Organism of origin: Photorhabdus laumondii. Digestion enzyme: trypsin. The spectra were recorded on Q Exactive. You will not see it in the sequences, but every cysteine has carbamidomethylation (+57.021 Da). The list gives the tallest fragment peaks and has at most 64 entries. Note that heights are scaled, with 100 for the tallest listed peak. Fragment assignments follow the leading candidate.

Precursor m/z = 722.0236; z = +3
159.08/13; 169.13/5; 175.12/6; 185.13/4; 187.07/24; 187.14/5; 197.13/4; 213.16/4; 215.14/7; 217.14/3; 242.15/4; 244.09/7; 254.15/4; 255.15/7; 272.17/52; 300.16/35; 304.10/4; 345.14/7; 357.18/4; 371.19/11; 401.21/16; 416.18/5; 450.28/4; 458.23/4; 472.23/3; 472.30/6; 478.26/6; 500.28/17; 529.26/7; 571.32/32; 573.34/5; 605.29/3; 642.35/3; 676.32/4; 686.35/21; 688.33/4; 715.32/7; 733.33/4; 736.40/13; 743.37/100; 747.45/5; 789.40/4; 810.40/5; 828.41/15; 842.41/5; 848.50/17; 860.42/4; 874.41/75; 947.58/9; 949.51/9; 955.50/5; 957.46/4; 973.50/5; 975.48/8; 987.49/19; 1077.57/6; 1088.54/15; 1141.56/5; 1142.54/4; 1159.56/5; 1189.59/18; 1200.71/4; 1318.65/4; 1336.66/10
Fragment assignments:
159.08 a_2
175.12 y_1
185.13 int AI
187.07 b_2
187.14 int TL-28
197.13 int TL-18
215.14 int TL
242.15 int QL
244.09 int DQ
255.15 y_2-17
272.17 y_2
300.16 b_3
304.10 int MGD
345.14 int TDQ
357.18 int DQL
371.19 b_4
401.21 y_3
416.18 int ATDQ
458.23 int TDQL
500.28 y_4
571.32 y_5
686.35 y_6
715.32 b_7
743.37 y_7
810.40 b_8-18
828.41 b_8
874.41 y_8
957.46 b_9-18
975.48 b_9
987.49 y_9
1088.54 y_10
1159.56 b_11-18
1189.59 y_11
1318.65 y_12-18
1336.66 y_12
Putative peptide: DAIATDQLFTTLMGDAVEPR (prob. 99%)
Molecular formula: C93H150N24O33S | Calculated mass: 2163.0518 Da | Error: -1.3 ppm | Backbone bonds with an ion: 16 of 19 | Organism: Photorhabdus laumondii | Measured neutral mass: 2163.049 Da